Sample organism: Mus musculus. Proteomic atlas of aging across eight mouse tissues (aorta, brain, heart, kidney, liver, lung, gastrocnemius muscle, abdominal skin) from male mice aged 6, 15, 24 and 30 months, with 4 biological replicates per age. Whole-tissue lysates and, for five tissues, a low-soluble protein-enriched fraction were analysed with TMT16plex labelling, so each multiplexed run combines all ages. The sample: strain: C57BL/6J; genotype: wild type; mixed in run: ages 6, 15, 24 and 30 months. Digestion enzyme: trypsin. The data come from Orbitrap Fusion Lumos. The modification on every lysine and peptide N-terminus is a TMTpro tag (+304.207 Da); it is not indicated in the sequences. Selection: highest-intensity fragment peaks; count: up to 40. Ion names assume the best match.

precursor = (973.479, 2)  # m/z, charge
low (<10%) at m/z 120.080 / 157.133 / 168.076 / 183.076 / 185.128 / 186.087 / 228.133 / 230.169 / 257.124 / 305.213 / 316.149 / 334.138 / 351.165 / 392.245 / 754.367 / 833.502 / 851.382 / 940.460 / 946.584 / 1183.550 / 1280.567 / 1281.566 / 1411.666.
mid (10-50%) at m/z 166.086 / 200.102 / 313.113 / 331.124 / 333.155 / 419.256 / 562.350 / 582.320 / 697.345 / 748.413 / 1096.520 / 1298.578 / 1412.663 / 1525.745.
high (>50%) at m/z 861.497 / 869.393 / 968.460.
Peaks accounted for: y1 = 166.086, y3 = 351.165, b1 = 419.256, b2 = 582.320, b3 = 697.345, b4 = 754.367, b5 = 869.393, b6 = 968.460, b7 = 1096.520, b8 = 1183.550, b9 = 1298.578, b10 = 1411.666, y3-H2O = 333.155, y3-NH3 = 334.138, b5-H2O = 851.382, b9-H2O = 1280.567, a6 = 940.460, LA-CO internal = 157.133, LA internal = 185.128, QG internal = 186.087, AQ internal = 200.102, VQ internal = 228.133, AQG internal = 257.124, QSD-H2O internal = 313.113, SDI internal = 316.149, QSD internal = 331.124, imm. F = 120.080, whole tag = 305.213, b9-H2O+i = 1281.566
Suggested sequence: NYDGDVQSDILAQGF (99%)
Chemical formula: C79[13C]7H129N19[15N]2O30
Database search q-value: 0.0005
Protein: Isocitrate dehydrogenase [NADP], mitochondrial (Idh2, P54071)
Species: Mus musculus
Observed mass: 1944.943 Da